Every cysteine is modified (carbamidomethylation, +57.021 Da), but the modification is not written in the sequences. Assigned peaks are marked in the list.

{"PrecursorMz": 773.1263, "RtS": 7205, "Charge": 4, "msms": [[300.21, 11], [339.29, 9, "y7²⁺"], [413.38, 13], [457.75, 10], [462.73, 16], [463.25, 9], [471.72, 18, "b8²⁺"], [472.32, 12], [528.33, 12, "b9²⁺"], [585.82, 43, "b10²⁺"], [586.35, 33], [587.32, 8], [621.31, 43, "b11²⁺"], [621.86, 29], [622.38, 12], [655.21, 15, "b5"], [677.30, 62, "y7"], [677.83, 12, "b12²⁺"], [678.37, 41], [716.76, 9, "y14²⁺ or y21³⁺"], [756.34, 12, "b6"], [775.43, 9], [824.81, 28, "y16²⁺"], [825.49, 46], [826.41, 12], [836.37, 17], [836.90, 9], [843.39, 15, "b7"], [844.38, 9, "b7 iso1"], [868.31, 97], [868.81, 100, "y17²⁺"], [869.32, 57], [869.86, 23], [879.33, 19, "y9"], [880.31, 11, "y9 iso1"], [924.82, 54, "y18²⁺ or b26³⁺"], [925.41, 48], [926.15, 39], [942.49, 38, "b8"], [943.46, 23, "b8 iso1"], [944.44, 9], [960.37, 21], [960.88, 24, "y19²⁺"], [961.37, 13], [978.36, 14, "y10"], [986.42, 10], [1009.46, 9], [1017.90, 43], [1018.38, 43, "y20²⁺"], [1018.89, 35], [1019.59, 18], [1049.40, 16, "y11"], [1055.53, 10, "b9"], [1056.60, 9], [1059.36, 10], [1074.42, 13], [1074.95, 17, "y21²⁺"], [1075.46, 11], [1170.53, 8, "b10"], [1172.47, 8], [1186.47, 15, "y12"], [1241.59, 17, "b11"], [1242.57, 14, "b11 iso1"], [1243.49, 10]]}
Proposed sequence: KHEFLTSVLDALSTDM(ox)VHAVSDPSSSSGR
Reliability: very strong
Modifications: oxidation on M16; Formula: C130H209N37O48S; Monoisotopic mass: 3088.4771 Da; Mass error: -0.3 ppm; Matched intensity: 48%; Organism: Mus musculus; Precursor neutral mass: 3088.476 Da; Order taken from the database: K1-L5, T14-V17, S21-D22, P23-R29

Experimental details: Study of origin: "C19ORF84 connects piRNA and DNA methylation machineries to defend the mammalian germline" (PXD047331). Sample organism: Mus musculus. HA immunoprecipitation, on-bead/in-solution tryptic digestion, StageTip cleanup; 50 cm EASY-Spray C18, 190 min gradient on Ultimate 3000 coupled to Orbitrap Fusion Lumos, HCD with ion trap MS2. Digestion of the proteins employed trypsin. Spectra from Orbitrap Fusion Lumos, fragmentation method HCD. MS2 resolution: low (0.5 m/z tolerance).